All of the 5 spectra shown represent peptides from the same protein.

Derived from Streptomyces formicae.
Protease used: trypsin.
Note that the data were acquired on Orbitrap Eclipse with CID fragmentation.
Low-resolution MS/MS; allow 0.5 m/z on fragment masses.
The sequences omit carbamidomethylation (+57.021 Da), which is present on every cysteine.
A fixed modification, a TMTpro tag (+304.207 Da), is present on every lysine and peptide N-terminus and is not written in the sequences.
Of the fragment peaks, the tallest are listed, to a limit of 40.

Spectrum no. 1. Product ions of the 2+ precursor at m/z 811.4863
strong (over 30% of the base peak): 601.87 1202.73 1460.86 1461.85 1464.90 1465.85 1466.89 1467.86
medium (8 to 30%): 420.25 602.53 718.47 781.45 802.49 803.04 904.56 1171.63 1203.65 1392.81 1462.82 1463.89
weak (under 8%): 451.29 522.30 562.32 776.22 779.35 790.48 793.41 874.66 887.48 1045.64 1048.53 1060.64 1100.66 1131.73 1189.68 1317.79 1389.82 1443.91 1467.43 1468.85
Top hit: DAAWRPVAK [0.99]
Fragment annotation: 451.29: y1+; 522.30: y2+; 718.47: y4+; 874.66: y5+; 1060.64: y6+; 1131.73: y7+; 1202.73: y8+; 601.87: y8++; 420.25: b1+; 562.32: b3+; 904.56: b5+; 1100.66: b7+; 1171.63: b8+; 887.48: b5-NH3+; 802.49: p-H2O++; 1203.65: y8+ 13C

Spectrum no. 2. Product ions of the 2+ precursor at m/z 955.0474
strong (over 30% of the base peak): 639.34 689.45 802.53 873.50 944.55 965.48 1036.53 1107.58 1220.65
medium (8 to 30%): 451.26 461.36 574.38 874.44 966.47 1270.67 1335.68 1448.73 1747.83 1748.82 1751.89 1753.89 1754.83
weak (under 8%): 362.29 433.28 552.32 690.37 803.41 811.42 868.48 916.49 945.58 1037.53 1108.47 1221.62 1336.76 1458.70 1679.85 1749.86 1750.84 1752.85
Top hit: GVIDIAAPGGDSTK [0.99]
Fragment annotation: 451.26: y1+; 552.32: y2+; 639.34: y3+; 811.42: y5+; 868.48: y6+; 965.48: y7+; 1036.53: y8+; 1107.58: y9+; 1220.65: y10+; 1335.68: y11+; 1448.73: y12+; 362.29: b1+; 461.36: b2+; 574.38: b3+; 689.45: b4+; 802.53: b5+; 873.50: b6+; 944.55: b7+; 1270.67: b11+; 1458.70: b13+; 916.49: a7+; 690.37: b4+ 13C; 803.41: b5+ 13C; 874.44: b6+ 13C; 945.58: b7+ 13C; 966.47: y7+ 13C; 1037.53: y8+ 13C; 1108.47: y9+ 13C; 1221.62: y10+ 13C; 1336.76: y11+ 13C

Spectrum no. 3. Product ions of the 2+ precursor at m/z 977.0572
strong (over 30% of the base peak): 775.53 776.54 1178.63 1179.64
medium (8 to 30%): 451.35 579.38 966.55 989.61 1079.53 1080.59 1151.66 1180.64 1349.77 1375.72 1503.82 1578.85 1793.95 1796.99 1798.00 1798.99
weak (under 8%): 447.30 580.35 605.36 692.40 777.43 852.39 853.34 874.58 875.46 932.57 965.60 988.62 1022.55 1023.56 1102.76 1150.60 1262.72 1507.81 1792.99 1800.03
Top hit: AASASCLGGVPVQK [0.99]
Fragment annotation: 451.35: y1+; 579.38: y2+; 775.53: y4+; 874.58: y5+; 988.62: y7+; 447.30: b2+; 605.36: b4+; 692.40: b5+; 852.39: b6+; 965.60: b7+; 1022.55: b8+; 1079.53: b9+; 1178.63: b10+; 1150.60: a10+; 580.35: y2+ 13C

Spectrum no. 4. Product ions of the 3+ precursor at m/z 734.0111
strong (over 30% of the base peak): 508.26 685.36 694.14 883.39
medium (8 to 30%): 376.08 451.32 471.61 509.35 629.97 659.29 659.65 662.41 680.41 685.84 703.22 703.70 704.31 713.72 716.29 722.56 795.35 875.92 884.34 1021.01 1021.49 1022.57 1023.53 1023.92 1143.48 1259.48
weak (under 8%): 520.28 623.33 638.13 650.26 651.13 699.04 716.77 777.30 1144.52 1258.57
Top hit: MACTDPYDFDGDGK [0.99]
Fragment annotation: 451.32: y1+; 508.26: y2+; 623.33: y3+; 680.41: y4+; 795.35: y5+; 659.29: y9++; 716.77: y10++; 883.39: b5+; 1143.48: b7+; 1258.57: b8+; 629.97: b8++; 703.70: b9++; 662.41: y4-H2O+; 777.30: y5-H2O+; 520.28: y7-H2O++; 694.14: b9-H2O++; 509.35: y2+ 13C; 884.34: b5+ 13C; 1144.52: b7+ 13C

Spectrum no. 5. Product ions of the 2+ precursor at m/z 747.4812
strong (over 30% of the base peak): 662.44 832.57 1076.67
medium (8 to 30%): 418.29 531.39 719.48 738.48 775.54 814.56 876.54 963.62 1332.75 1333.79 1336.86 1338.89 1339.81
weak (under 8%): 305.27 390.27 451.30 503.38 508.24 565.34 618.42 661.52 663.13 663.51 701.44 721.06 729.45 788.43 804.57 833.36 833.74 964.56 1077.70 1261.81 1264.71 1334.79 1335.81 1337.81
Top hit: ILSTLPGGK [0.99]
Fragment annotation: 451.30: y1+; 508.24: y2+; 565.34: y3+; 662.44: y4+; 775.54: y5+; 876.54: y6+; 963.62: y7+; 1076.67: y8+; 418.29: b1+; 531.39: b2+; 618.42: b3+; 719.48: b4+; 832.57: b5+; 701.44: b4-H2O+; 814.56: b5-H2O+; 390.27: a1+; 503.38: a2+; 804.57: a5+; 738.48: p-H2O++; 964.56: y7+ 13C; 1077.70: y8+ 13C

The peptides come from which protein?
Secreted subtilisin-like protease (KY5_1732, A0A291Q4P7).

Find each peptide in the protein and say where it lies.
AASASCLGGVPVQK (208-221), DAAWRPVAK (222-230), GVIDIAAPGGDSTK (401-414), ILSTLPGGK (427-435), MACTDPYDFDGDGK (479-492).

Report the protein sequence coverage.
The protein has 520 residues and they cover 60 of them (12%).